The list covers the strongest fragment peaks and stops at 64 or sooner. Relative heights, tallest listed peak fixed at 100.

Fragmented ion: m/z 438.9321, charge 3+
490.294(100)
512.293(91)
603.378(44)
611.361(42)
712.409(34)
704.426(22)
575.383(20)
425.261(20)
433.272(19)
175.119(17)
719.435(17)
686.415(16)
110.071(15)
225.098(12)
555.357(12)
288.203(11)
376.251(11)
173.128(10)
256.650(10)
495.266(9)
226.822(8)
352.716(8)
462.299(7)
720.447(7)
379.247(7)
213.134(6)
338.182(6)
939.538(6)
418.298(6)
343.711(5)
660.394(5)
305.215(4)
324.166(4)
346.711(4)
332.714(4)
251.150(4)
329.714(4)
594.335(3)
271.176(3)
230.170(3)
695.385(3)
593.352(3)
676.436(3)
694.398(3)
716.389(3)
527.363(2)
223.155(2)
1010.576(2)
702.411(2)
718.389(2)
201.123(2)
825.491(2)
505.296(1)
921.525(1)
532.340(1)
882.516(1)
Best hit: [+304.2071]-AGGLTVSHLR, probability 0.99
Calculated mass: 1313.7740 Da; Error: +0.3 ppm; Share of listed intensity explained: 84%; Bonds covered: 9 of 9; Residues whose order the peaks leave open: none
Peak assignments: 110.071: immonium H, 173.128: int(TV-CO), 175.119: y1, 201.123: int(TV), 213.134: y3++, 223.155: int(HL-CO), 225.098: int(SH), 251.150: int(HL), 256.650: y4++, 271.176: y2-NH3, 288.203: y2, 305.215: cleaved tag, 324.166: int(VSH), 338.182: int(SHL), 376.251: b1, 425.261: y3, 433.272: b2, 462.299: a3, 490.294: b3, 495.266: y4-NH3, 505.296: b8-H2O++, 512.293: y4, 575.383: a4, 593.352: y5-H2O, 594.335: y5-NH3, 603.378: b4, 611.361: y5, 686.415: b5-H2O, 694.398: y6-H2O, 695.385: y6-NH3, 704.426: b5, 712.409: y6, 825.491: y7, 882.516: y8, 921.525: y9-H2O, 939.538: y9

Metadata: Proteolysis: trypsin. Instrument | Orbitrap Fusion Lumos.